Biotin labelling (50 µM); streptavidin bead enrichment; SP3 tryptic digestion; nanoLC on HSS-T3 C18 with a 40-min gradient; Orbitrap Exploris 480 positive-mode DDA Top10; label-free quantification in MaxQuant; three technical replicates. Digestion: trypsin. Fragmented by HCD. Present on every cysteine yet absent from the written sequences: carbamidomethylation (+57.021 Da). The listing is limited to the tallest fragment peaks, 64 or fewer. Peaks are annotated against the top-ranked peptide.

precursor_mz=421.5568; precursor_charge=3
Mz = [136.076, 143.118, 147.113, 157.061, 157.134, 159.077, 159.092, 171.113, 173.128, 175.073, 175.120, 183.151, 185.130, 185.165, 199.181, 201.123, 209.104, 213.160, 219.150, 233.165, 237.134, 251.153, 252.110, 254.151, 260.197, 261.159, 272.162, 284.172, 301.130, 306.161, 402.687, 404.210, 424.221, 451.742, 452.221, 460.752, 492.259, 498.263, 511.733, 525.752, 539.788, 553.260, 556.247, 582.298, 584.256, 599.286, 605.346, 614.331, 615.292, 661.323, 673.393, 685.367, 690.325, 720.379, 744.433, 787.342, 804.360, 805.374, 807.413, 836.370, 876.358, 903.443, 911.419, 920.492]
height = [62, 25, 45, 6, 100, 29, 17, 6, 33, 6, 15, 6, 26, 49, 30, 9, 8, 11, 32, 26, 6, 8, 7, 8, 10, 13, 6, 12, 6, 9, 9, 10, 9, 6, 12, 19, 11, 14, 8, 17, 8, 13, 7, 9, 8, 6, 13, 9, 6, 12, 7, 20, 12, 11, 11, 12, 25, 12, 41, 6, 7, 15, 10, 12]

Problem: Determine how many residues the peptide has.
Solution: 10 residues long.

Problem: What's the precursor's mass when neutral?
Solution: (m/z − 1.00728) × 3 = 1261.649 Da.

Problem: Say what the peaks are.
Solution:
  136.076 immonium Y
  185.165 a2
  147.113 y1
  804.360 y6
  525.752 y8++
  903.443 y7
  553.260 y4
  690.325 y5
  452.221 y7++
  787.342 y6-NH3
  213.160 b2
  582.298 y9++
  402.687 y6++
  424.221 y3

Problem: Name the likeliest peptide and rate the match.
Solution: VLFVNHENYK
Confidence: high
Runners-up: nothing close

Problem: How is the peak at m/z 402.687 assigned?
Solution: m/z 402.687 is assigned as y6++, that is, the last 6 residues (NHENYK), charge 2+.

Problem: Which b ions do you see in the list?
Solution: b2.